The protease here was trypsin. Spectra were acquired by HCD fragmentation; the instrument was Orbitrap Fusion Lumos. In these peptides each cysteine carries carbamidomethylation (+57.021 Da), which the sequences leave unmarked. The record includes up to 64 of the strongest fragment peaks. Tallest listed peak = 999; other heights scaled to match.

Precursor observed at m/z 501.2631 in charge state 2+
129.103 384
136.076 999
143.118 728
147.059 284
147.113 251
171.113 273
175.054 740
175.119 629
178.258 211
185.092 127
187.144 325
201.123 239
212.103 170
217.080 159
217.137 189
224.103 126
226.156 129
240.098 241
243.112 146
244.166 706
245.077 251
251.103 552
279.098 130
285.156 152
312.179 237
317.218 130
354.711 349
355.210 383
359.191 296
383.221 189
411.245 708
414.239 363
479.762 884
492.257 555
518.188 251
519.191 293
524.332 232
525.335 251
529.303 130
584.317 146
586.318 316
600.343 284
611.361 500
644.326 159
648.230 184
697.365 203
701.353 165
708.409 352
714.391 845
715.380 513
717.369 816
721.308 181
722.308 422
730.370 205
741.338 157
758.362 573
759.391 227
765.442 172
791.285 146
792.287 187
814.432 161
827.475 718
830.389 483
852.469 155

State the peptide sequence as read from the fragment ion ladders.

The 2+ precursor ion, m/z 501.2631, has neutral mass 1000.512 Da.

y ladder as read from the C-terminus, with water plus a proton (19.018) as the base:
y1 147.113: +128.095 = K
y2 244.166: +97.053 = P
y? 600.343: +356.177 = a stretch of undetermined residues
y? 714.391: +114.048 = N
y? 827.475: +113.084 = L/I
Interval from the last y ion to the full peptide (MH+): 174.04 = a stretch of undetermined residues

Take a proton (1.007) as the start and read the b series from the N-terminus:
b? 175.054: +174.047 = a gap consistent with S + S
b? 758.362: +583.308 = a stretch of undetermined residues
Going from the last b ion to the whole peptide (MH+ minus water): 225.15 = perhaps K + P (order unknown)

The steps fix [174.047 Da]LN[356.177 Da]PK, where a mass stands for residues that they leave open. L is written for L/I.

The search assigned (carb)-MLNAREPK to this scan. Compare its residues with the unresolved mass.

174.047 = (carb)-M (calculated 174.046)
356.177 = ARE (calculated 356.181)
Calculated mass 1000.512 Da; observed 1000.512 Da.

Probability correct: 90%
Fragment annotation: 714.391 [y6] | 175.054 [b1] | 827.475 [y7] | 244.166 [y2] | 758.362 [b6] | 492.257 [precursor-H2O^2] | 129.103 [y1-H2O] | 414.239 [y7^2] | 147.059 [a1] | 600.343 [y5] | 147.113 [y1] | 730.370 [a6] | 697.365 [y6-NH3] | 741.338 [b6-NH3] | 226.156 [y2-H2O]